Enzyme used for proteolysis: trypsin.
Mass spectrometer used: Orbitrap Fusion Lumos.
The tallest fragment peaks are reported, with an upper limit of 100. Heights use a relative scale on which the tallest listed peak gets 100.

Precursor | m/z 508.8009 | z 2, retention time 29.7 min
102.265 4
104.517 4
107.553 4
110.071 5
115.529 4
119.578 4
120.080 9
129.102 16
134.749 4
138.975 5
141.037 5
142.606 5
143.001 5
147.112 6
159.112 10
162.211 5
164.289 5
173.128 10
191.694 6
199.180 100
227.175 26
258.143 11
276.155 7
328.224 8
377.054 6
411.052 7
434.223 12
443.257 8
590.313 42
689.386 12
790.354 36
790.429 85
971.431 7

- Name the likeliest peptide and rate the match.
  {"IITVGVGTEK": "secure"}

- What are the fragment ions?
  129.102 y1-H2O; 147.112 y1; 199.180 a2; 227.175 b2; 258.143 y2-H2O; 276.155 y2; 328.224 b3; 434.223 y4; 443.257 y9-H2O^2; 590.313 y6; 689.386 y7; 790.429 y8

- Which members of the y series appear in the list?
  y1, y2, y4, y6, y7 and y8.

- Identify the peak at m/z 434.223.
  At m/z 434.223: y4, corresponding to the last 4 residues (GTEK), charge 1+.